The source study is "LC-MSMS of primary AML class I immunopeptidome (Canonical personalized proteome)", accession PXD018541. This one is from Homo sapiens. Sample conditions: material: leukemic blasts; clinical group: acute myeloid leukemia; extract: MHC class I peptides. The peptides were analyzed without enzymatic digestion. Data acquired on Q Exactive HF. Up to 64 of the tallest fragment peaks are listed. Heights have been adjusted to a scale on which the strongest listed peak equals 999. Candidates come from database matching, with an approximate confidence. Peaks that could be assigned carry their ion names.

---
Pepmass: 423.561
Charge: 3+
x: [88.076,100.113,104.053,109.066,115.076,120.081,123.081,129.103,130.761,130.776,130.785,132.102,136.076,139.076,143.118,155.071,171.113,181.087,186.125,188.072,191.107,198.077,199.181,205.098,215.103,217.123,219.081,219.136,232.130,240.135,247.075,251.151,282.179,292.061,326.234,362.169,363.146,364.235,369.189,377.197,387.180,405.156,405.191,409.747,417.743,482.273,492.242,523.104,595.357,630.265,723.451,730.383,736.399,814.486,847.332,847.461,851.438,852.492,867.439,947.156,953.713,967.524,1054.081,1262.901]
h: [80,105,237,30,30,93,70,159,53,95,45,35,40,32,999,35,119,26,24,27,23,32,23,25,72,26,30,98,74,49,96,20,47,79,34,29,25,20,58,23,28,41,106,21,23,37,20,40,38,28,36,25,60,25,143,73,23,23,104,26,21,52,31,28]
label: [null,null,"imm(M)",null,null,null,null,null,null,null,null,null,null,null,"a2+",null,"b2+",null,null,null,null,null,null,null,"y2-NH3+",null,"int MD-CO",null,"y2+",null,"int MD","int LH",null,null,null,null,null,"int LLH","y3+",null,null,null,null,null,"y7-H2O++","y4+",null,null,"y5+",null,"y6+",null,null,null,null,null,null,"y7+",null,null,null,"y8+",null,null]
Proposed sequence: GLMDEKLLHNV (near certain)
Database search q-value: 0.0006
Protein match: Microtubule-actin cross-linking factor 1, isoforms 1/2/3/4/5 (MACF1, Q9UPN3)
Protein positions: 2358-2368
Taxon: Homo sapiens
Precursor neutral mass: 1267.661 Da
Order not fixed by the main ion series: G1-L2, N10-V11